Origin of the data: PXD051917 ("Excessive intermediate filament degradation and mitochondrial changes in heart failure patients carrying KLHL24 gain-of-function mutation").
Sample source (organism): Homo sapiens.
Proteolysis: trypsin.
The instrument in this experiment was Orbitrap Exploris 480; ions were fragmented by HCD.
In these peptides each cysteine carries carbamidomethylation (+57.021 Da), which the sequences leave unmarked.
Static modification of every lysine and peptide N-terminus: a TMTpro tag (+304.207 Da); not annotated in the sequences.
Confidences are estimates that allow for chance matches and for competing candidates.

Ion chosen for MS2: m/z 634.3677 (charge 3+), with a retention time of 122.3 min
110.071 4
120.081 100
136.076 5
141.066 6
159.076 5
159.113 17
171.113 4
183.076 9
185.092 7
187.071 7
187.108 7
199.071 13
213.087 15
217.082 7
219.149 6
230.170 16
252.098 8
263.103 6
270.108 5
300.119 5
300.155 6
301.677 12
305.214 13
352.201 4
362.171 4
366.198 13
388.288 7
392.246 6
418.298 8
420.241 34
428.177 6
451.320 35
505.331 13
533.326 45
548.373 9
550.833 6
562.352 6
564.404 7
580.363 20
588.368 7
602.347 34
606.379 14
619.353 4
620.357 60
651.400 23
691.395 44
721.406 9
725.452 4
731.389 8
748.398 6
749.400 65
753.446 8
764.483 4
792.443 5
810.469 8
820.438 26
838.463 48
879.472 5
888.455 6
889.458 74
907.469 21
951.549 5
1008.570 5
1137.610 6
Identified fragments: 451.320 -> y1+ | 580.363 -> y2+ | 651.400 -> y3+ | 764.483 -> y4+ | 418.298 -> b1+ | 505.331 -> b2+ | 620.357 -> b3+ | 691.395 -> b4+ | 838.463 -> b5+ | 951.549 -> b6+ | 1008.570 -> b7+ | 1137.610 -> b8+ | 562.352 -> y2-H2O+ | 602.347 -> b3-H2O+ | 810.469 -> a5+ | 159.076 -> int DA-CO | 171.113 -> int LG | 187.071 -> int DA | 300.155 -> int LGE | 120.081 -> Imm-F | 305.214 -> tag ion
Suggested sequence: LSDAFLGELAEK
Confidence in the match: 99%
Other possibilities: none
PTMs: only the fixed ones | Explained intensity: 45% | Cleavages seen: 11 of 11 | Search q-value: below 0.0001 | Source protein: ATPase family AAA domain-containing protein 2B (ATAD2B, Q9ULI0) | Position in protein: 593-604 | Stretches of unproven order: none